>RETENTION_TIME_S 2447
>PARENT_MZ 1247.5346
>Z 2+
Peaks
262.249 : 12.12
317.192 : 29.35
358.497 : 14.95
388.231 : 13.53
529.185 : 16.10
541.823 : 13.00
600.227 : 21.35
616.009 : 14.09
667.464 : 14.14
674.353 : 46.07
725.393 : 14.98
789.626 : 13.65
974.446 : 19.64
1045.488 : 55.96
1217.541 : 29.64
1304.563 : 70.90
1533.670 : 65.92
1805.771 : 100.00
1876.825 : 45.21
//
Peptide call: SSEDGAAAGSQSAASGDAGQDGSAAAAAR
Certainty: strong
Mods: none
Calculated mass: 2493.0600 Da
Protein match: Ribokinase (CHLRE_12g531150v5, A0A2K3D4U7)
Protein positions: 576-604
Species: Chlamydomonas reinhardtii
Precursor neutral mass: 2493.055 Da
Residues the ladder does not order: S1-A7, G9-Q11, S12-A14, G16-D17, G19-D21, G22-A25, A27-R29
Annotation: 317.192: y3, 388.231: y4, 529.185: b6-H2O, 600.227: b7-H2O, 674.353: y8, 974.446: y11, 1045.488: y12, 1217.541: y14, 1304.563: y15, 1533.670: y18, 1805.771: y21, 1876.825: y22

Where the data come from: Taxon: Chlamydomonas reinhardtii. Proteolysis: trypsin. Mass spectrometer: Q Exactive HF.